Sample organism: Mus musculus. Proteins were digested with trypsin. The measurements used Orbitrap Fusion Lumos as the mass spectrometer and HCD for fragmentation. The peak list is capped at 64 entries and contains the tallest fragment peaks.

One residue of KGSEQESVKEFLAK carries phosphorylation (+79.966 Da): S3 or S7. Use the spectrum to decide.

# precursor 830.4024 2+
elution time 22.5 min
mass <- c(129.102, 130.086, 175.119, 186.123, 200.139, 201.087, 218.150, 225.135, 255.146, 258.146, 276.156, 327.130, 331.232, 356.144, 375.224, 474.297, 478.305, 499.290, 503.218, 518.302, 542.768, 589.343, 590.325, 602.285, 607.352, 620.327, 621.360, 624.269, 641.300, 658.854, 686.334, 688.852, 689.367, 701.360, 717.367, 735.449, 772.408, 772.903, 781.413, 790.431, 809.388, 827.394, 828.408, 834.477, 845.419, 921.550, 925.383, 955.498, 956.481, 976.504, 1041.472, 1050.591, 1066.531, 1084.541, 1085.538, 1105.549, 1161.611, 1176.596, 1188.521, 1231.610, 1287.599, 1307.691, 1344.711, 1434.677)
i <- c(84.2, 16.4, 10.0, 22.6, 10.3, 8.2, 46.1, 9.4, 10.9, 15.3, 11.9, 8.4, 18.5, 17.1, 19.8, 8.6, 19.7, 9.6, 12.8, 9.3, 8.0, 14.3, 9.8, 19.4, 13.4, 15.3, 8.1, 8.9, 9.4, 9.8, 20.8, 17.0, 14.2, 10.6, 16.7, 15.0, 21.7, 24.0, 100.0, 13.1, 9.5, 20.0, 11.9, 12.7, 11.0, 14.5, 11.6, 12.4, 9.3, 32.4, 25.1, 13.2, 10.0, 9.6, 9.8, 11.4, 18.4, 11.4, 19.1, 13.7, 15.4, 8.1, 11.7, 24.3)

Ion(s) y8 at 921.550, y9 at 1050.591 and y11 at 1307.691: match for S3, no match for S7. The peptide is KGS[Phospho]EQESVKEFLAK, with the modification on S3.

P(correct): 0.99
Assignments:
- y1-18, 129.10
- y1-17, 130.09
- b2, 186.12
- y2-18, 200.14
- y2, 218.15
- b3-98, 255.15
- int KE, 258.15
- y3, 331.23
- y4, 478.31
- int KEFL, 518.30
- b10-98(2+), 542.77
- y5-18, 589.34
- y5-17, 590.33
- y5, 607.35
- b6-98, 641.30
- y12-98(2+), 688.85
- y13-98(2+), 717.37
- y6, 735.45
- precursor-98(2+), 781.41
- b8-98, 827.39
- y8, 921.55
- b8, 925.38
- b9-98, 955.50
- y9, 1050.59
- b10-98, 1084.54
- b10-98 13C, 1085.54
- y10-17, 1161.61
- b11-98, 1231.61
- y11, 1307.69
- b12-98, 1344.71